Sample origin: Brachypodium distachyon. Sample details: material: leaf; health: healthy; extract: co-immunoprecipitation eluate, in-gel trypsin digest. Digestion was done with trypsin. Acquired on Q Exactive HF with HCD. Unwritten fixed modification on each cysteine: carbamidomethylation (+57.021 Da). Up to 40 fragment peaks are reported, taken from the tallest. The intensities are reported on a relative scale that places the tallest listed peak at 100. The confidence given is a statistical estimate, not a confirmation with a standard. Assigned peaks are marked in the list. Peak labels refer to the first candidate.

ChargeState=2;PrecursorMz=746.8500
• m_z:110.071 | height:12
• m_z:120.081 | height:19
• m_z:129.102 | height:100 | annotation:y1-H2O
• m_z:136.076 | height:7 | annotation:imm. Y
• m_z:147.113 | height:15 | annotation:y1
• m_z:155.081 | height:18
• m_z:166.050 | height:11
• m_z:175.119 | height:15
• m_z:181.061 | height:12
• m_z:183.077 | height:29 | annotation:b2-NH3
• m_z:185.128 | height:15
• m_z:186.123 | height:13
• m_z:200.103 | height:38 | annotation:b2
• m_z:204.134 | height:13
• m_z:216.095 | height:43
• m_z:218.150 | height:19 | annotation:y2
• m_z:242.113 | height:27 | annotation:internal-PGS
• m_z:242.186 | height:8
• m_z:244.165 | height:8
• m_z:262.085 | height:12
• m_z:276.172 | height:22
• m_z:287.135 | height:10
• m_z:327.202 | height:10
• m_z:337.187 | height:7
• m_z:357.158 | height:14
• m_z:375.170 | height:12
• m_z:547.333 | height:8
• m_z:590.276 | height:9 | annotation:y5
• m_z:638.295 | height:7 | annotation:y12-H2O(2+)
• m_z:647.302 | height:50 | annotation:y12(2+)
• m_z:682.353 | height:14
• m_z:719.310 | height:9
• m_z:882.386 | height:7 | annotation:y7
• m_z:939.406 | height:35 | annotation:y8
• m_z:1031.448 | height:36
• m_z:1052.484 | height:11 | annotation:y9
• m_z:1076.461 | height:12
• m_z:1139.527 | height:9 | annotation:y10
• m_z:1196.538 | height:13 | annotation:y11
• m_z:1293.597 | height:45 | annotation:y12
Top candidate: AQPGSLGYEEQDAK
Certainty: 99%
Not ruled out: none close
Elemental formula: C63H97N17O25; Theoretical neutral mass: 1491.6842 Da; Bonds covered: 9 of 13; Taxon: Brachypodium distachyon